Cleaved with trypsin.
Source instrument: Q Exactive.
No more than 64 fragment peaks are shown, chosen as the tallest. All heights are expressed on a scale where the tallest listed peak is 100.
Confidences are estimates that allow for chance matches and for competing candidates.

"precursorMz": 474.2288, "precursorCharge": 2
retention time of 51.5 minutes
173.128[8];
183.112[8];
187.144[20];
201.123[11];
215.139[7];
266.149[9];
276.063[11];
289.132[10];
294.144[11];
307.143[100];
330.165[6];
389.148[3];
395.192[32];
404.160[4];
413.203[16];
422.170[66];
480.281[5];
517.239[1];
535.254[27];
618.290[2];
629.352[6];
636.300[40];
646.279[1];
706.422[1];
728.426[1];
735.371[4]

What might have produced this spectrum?
1. [Gln->pyro-Glu]-QTVTIDC[Carbamidomethyl]K: almost certain

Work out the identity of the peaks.
y2 307.14; y3 422.17; y5 636.30; b4-H2O 395.19; y4 535.25; internal TI-CO 187.14; b4 413.20; internal TV 201.12; b3-H2O 294.14; internal DC[Carbamidomethyl] 276.06; y2-H2O 289.13; internal TV-CO 173.13; internal TV-H2O 183.11; internal TI 215.14; internal TID 330.17; y6 735.37; y3-H2O 404.16; internal IDC[Carbamidomethyl] 389.15; y5-H2O 618.29; y4-H2O 517.24

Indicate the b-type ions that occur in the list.
b4.

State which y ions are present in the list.
y2, y3, y4, y5 and y6.